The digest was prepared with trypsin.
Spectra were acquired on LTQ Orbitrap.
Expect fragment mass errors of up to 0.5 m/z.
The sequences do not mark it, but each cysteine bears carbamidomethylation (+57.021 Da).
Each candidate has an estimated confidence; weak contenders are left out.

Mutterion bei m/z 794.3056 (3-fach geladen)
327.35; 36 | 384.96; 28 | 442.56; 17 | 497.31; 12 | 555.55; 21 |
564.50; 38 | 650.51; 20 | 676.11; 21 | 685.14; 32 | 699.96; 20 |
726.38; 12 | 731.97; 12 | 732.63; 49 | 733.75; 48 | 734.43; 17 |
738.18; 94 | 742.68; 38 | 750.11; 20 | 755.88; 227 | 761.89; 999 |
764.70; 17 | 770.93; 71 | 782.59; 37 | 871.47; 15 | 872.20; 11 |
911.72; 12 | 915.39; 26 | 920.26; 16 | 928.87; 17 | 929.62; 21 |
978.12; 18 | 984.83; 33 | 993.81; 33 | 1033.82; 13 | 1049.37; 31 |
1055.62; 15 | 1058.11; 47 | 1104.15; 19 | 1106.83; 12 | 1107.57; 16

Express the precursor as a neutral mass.
Result 2379.895 Da; calc: (m/z − 1.00728) × 3.

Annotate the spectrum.
327.35 y5^2; 384.96 y6^2 +D; 564.50 y9^2 +EDD; 650.51 y11^2 +GD; 770.93 y19^3; 915.39 b8; 685.14 y12-H3PO4^2; 1058.11 y18-H3PO4^2; 738.18 y19-H3PO4^3 or y18^3; 761.89 prec-H3PO4^3

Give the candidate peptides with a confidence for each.
  APEEDEEDS[+79.9663]GDEDDDRPPKR | 0.99

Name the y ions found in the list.
y5, y6, y9, y11 and y19.

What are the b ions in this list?
b8.

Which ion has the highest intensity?
The signal at m/z 761.89 is annotated prec-H3PO4^3: the whole peptide after loss of phosphoric acid.

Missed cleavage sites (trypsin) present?
1, namely after K19.